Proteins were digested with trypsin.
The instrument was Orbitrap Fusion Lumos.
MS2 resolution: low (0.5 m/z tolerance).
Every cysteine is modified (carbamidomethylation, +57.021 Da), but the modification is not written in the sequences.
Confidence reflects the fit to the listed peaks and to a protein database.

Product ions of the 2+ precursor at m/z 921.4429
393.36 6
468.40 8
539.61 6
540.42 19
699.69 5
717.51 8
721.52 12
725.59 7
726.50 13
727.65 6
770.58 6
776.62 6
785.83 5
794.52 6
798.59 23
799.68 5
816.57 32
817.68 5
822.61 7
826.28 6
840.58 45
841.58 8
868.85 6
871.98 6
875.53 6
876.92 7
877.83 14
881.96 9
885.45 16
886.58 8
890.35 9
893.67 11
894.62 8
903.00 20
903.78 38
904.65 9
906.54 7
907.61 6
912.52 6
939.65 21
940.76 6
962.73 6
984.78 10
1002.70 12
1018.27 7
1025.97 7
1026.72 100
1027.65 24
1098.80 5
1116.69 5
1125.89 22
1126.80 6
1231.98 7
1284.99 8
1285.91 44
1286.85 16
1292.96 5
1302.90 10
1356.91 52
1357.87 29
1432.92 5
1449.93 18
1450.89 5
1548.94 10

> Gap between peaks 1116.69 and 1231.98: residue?
The step is 115.29; aspartate (D) has residue mass 115.03 and matches it.

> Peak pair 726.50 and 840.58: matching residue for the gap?
It works out to 114.08, which fits asparagine (N) (residue mass 114.04).

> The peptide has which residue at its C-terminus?
K, that is, lysine.

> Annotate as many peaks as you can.
393.36: y(3) +VM[+15.9949]K
540.42: y(4) +F
726.50: y(6) +DA
840.58: y(7) +N
939.65: y(8) +V
1026.72: y(9) +S
1125.89: y(10) +V
1285.91: y(11) +C
1356.91: y(12) +A
717.51: b(7)
816.57: b(8) +V
903.78: b(9) +S
1002.70: b(10) +V
1116.69: b(11) +N
1231.98: b(12) +D
1302.90: b(13) +A
1449.93: b(14) +F
1548.94: b(15) +V
822.61: y(7)-H2O
468.40: b(5)-H2O
539.61: b(6)-H2O
699.69: b(7)-H2O
798.59: b(8)-H2O
885.45: b(9)-H2O
984.78: b(10)-H2O
1098.80: b(11)-H2O
1432.92: b(14)-NH3
875.53: a(9)
727.65: y(6) iso1
799.68: b(8)-H2O iso1
817.68: b(8) iso1
841.58: y(7) iso1
886.58: b(9)-H2O iso1
904.65: b(9) iso1
940.76: y(8) iso1
1027.65: y(9) iso1
1126.80: y(10) iso1
1286.85: y(11) iso1
1357.87: y(12) iso1
1450.89: b(14) iso1

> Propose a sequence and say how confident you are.
GVDTIACVSVNDAFVM[+15.9949]K (0.99)

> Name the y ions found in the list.
y3, y4, y6, y7, y8, y9, y10, y11 and y12.

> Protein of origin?
Glutaredoxin-dependent peroxiredoxin (SELMODRAFT_28066, D8R098), residues 67 to 83.

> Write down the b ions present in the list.
b7, b8, b9, b10, b11, b12, b13, b14 and b15.

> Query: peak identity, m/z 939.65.
It is y(8) at m/z 939.65: the last 8 residues (VNDAFVMK), charge 1+.